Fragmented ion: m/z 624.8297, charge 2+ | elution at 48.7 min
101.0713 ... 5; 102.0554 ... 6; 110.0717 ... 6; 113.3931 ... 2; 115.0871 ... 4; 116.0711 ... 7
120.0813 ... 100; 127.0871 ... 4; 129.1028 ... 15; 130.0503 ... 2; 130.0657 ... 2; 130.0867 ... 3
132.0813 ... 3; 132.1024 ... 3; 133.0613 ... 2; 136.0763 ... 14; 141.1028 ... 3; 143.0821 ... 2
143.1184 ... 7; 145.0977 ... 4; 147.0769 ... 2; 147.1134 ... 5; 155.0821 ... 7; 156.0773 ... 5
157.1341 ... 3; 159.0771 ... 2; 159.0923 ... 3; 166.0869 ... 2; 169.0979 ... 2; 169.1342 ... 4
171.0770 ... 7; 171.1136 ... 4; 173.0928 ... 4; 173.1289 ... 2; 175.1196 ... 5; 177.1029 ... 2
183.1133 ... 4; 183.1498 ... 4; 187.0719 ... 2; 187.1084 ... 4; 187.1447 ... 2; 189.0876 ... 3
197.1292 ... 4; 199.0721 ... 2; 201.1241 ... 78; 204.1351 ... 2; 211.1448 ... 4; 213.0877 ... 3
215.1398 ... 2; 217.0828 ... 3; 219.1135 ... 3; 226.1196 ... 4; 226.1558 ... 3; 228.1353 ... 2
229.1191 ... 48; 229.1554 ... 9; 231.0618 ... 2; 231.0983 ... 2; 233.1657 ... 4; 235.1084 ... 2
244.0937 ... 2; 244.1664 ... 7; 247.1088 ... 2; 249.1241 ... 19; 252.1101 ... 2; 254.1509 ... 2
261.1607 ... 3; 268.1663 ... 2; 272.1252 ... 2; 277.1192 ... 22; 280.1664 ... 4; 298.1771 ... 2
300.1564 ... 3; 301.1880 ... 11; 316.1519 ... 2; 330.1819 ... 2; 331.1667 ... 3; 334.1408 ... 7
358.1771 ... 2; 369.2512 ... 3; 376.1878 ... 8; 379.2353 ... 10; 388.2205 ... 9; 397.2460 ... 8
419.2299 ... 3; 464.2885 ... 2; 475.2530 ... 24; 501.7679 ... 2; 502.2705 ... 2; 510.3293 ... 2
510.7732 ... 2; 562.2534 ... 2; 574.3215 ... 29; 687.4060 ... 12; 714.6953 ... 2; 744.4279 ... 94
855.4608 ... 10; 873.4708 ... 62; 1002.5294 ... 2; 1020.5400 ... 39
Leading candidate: DLFEGLVSSGPK [99%]
Modified residues: none
Calculated monoisotopic mass: 1247.6398 Da
Precursor error: +4.1 ppm
Cleavages seen: 10 of 11
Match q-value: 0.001
Order not fixed by the main ion series: D1-L2
Annotated peaks: {"imm E": 102.0554, "imm F": 120.0813, "GP-CO internal": 127.0871, "y1-H2O": 129.1028, "y1-NH3": 130.0867, "GL-CO internal": 143.1184, "y1": 147.1134, "GP internal": 155.0821, "EG-CO internal": 159.0771, "VS-H2O internal": 169.0979, "GL internal": 171.1136, "EG internal": 187.0719, "VS internal": 187.1084, "a2": 201.1241, "y2-H2O": 226.1558, "b2": 229.1191, "LF-CO internal": 233.1657, "y2": 244.1664, "FE-CO internal": 249.1241, "LF internal": 261.1607, "FE internal": 277.1192, "EGL internal": 300.1564, "y3": 301.1880, "FEG internal": 334.1408, "b3-H2O": 358.1771, "b3": 376.1878, "y4": 388.2205, "y5": 475.2530, "y10-H2O²⁺": 501.7679, "y10-H2O²⁺+i": 502.2705, "y10²⁺": 510.7732, "b5": 562.2534, "y6": 574.3215, "y7": 687.4060, "y8": 744.4279, "y9-H2O": 855.4608, "y9": 873.4708, "y10-H2O": 1002.5294, "y10": 1020.5400}

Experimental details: Protease used: trypsin. Recorded with HCD fragmentation (instrument: Orbitrap Exploris 480).